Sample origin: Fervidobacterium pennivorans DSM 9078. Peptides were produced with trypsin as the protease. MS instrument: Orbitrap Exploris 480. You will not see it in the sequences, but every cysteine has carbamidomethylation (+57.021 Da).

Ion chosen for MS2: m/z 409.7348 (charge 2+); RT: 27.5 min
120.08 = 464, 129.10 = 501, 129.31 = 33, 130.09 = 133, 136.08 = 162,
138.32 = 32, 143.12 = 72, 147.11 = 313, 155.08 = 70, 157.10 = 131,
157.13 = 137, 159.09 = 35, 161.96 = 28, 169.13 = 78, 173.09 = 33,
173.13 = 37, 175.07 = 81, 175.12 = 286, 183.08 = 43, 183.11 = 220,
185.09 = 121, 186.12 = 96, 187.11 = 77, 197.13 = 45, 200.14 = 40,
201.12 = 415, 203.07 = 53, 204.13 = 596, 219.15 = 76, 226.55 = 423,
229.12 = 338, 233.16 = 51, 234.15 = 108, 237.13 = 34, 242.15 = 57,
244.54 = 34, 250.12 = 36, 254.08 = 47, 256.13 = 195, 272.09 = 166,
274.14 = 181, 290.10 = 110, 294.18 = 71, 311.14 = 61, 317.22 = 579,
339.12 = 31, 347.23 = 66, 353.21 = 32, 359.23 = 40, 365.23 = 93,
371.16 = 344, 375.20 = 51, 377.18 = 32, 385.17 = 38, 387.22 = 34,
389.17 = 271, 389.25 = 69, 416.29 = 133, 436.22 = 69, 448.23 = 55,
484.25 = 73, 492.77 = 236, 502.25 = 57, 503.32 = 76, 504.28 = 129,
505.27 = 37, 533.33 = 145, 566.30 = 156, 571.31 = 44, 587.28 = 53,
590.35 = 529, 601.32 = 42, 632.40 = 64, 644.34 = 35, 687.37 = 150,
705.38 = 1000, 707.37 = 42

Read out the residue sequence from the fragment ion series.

At charge 2+, a precursor m/z of 409.7348 gives a neutral mass of 817.455 Da.

Series: y; read from: C-terminus; start: water plus a proton (19.018):
y1 147.11: +128.09 = K
y2 204.13: +57.02 = G
y3 317.22: +113.09 = L/I
y4 416.29: +99.07 = V
y5 503.32: +87.03 = S
y6 590.35: +87.03 = S
y7 705.38: +115.03 = D
From the final y ion to the whole peptide (MH+): 113.08 = L/I

Series: b; read from: N-terminus; start: a proton (1.007):
b2 229.12: +228.11 = a mass that would fit D + L/I, or E + V, or M + P
b ion 502.25: +273.13 = a mass that would fit C(+57.02) + L/I, or S + W
Delta mass, final b ion to full peptide (MH+ minus water): 298.20 = a gap that this step does not resolve

IDSSVIGK, calculated mass 817.455 Da, is the peptide that was matched. The mass differences alone cannot distinguish L from I.

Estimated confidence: secure, 99%
Fragment assignments:
  129.10 y1-H2O
  130.09 y1-NH3
  147.11 y1
  186.12 y2-H2O
  187.11 y2-NH3
  201.12 a2
  204.13 y2
  229.12 b2
  256.13 internal SSV-H2O
  272.09 internal DSS-H2O
  274.14 internal SSV
  290.10 internal DSS
  317.22 y3
  385.17 b4-H2O
  389.17 internal DSSV
  416.29 y4
  502.25 b5
  503.32 y5
  590.35 y6
  687.37 y7-H2O
  705.38 y7